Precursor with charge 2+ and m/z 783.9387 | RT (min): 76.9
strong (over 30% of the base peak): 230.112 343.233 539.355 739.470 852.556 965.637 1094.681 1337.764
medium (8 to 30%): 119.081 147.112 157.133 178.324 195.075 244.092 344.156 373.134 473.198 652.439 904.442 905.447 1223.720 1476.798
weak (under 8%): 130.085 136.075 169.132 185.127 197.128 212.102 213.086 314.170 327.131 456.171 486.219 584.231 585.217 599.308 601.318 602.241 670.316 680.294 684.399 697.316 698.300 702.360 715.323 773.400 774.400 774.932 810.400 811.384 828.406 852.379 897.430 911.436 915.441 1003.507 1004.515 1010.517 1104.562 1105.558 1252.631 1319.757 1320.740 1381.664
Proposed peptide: TQNEELLSLPVPVK (prob. 99%)
Theoretical neutral mass: 1565.8665 Da; Precursor error: -2.3 ppm; Matched intensity: 79%; Cleavages seen: 10 of 13; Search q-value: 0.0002; Precursor neutral mass: 1565.863 Da
Fragment matches: 130.085 y1-NH3, 147.112 y1, 169.132 int PV-CO, 197.128 int PV, 212.102 b2-H2O, 213.086 b2-NH3, 230.112 b2, 244.092 int NE, 327.131 b3-NH3, 343.233 y3, 344.156 b3, 373.134 int NEE, 456.171 b4-NH3, 473.198 b4, 486.219 int NEEL, 539.355 y5, 584.231 b5-H2O, 585.217 b5-NH3, 602.241 b5, 652.439 y6, 697.316 b6-H2O, 698.300 b6-NH3, 715.323 b6, 739.470 y7, 774.932 prec-H2O^2+, 810.400 b7-H2O, 811.384 b7-NH3, 828.406 b7, 852.556 y8, 897.430 b8-H2O, 915.441 b8, 965.637 y9, 1010.517 b9-H2O, 1094.681 y10, 1223.720 y11, 1319.757 y12-H2O, 1320.740 y12-NH3, 1337.764 y12
Probably mixed in: AIEFTVMATPEDLK, 2+, precursor 782.90. Ions: 185.127 b2, 314.170 b3, 601.318 y5, 702.360 y6, 773.400 y7, 904.442 y8, 1003.507 y9, 1104.562 y10

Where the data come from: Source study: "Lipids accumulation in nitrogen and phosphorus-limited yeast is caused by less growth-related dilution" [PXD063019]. Species listed for the study: Yarrowia lipolytica and Rhodotorula toruloides. Sample conditions: strain: IFO0880; material: cells; method: label-free data-dependent acquisition, Orbitrap Fusion Lumos. Protease used: trypsin. Fragmentation technique: HCD.